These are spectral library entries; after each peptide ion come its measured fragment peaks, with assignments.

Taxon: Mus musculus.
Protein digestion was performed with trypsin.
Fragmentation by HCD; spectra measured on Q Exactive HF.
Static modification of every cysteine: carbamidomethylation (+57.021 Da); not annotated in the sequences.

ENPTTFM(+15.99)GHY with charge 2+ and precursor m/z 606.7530
147.113 18
157.061 14
157.133 32
171.113 53 int PT-CO
175.120 16
181.061 32
185.128 19
195.087 15 int GH
199.071 45
199.108 40 int PT
201.123 44
209.056 37
216.098 23 a2
221.084 15
225.043 28
226.082 100 b2-H2O
227.063 16 b2-NH3
229.119 17
239.095 25
244.093 42 b2
282.145 15
319.140 33 y2
376.161 41 y3
380.676 24
453.212 18 y8-CH4SO++
459.201 22 y4-CH4SO
467.198 19
485.210 94 y8++
523.198 41 y4
550.715 28
670.264 60 y5
707.313 40 y6-CH4SO
726.420 44
771.312 88 y6
788.341 17
808.361 34 y7-CH4SO
872.360 75 y7
882.344 17
905.414 73 y8-CH4SO
969.413 82 y8
Confidence: near certain, 99%